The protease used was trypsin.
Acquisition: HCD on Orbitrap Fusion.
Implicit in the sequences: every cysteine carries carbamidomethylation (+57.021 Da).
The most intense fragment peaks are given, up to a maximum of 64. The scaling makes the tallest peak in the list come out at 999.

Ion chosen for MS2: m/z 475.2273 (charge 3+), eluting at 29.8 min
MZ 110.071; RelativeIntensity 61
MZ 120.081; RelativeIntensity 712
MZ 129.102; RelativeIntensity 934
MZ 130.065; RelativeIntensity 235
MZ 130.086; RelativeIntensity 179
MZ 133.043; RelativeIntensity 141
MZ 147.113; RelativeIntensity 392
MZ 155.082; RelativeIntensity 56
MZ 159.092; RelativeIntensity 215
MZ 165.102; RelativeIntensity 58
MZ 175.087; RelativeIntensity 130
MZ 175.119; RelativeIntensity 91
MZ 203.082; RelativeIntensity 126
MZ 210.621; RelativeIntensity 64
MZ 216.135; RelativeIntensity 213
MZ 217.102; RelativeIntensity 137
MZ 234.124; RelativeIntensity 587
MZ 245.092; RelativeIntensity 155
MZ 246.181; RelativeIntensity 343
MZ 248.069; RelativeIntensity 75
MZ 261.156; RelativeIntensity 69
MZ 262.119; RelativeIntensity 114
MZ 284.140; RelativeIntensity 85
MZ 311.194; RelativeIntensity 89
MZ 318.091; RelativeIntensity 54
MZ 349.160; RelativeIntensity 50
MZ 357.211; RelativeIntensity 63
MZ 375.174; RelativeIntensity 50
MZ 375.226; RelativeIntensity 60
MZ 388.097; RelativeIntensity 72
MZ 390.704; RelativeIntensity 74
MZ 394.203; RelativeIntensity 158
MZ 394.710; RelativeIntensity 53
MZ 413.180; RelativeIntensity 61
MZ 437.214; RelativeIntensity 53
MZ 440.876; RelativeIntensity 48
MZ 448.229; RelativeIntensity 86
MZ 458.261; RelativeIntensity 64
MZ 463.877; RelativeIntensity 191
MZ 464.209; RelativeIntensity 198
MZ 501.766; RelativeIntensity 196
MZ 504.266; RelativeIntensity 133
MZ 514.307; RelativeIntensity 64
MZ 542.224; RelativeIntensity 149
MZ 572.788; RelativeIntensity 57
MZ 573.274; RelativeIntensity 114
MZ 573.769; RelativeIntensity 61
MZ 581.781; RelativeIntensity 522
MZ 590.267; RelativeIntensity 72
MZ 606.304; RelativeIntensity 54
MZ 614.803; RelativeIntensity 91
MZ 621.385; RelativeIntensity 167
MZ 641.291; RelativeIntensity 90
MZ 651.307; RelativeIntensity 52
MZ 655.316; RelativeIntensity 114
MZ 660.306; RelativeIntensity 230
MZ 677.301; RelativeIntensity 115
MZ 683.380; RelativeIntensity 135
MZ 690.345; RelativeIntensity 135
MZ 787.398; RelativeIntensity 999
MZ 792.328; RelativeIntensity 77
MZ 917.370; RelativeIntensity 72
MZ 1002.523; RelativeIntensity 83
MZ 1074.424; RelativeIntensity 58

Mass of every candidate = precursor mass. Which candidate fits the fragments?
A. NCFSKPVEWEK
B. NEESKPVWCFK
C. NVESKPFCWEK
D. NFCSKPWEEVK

Which one? D, NFCSKPWEEVK. Matching b and y ions: 7 for A, 2 for B, 2 for C and 12 for D.

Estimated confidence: high, 99%
Interpreted peaks: 147.113 = y1; 246.181 = y2; 375.226 = y3; 504.266 = y4; 690.345 = y5; 787.398 = y6; 394.203 = y6 2+; 1002.523 = y8; 501.766 = y8 2+; 581.781 = y9 2+; 655.316 = y10 2+; 437.214 = y10 3+; 262.119 = b2; 129.102 = y1-H2O; 130.086 = y1-NH3; 357.211 = y3-H2O; 245.092 = b2-NH3; 234.124 = a2; 216.135 = internal SK; 248.069 = internal CS; 284.140 = internal PW; 413.180 = internal PWE; 542.224 = internal PWEE; 641.291 = internal PWEEV; 120.081 = imm(F); 133.043 = imm(C(cam)); 159.092 = imm(W)